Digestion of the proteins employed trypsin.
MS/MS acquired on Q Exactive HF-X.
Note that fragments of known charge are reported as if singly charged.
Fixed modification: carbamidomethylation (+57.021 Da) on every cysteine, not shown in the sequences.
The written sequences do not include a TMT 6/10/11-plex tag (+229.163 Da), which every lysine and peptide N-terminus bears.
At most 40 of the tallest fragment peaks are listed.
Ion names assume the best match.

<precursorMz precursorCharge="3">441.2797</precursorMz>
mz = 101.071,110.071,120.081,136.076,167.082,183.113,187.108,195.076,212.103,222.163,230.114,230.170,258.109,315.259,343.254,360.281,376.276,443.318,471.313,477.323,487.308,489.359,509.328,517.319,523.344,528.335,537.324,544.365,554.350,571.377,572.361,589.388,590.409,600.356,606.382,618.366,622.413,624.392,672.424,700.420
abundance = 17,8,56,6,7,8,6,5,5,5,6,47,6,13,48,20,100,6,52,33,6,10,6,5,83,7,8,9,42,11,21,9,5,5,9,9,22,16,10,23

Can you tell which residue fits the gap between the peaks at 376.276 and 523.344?
Gap 147.068: phenylalanine (F), residue mass 147.068.

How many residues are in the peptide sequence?
The peptide is 7 residues long.

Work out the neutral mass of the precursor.
1320.817 Da, calculated as (m/z − 1.00728) × 3.

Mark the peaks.
immonium Q (101.071), immonium F (120.081), int. QT-H2O (212.103), int. QT (230.114), tag ion (230.170), a1 (315.259), b1 (343.254), y1 (376.276), a2 (443.318), b2 (471.313), y2 (523.344), a3 (544.365), b3-H2O (554.350), b3 (572.361), y3 (622.413), a4 (672.424), b4 (700.420)

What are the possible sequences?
{"LQTQVFK": "near certain, 99%"}

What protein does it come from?
Small ribosomal subunit protein uS4 (RPS9, P46781), residues 110 to 116.

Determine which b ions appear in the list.
b1, b2, b3 and b4.

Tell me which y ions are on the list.
y1, y2 and y3.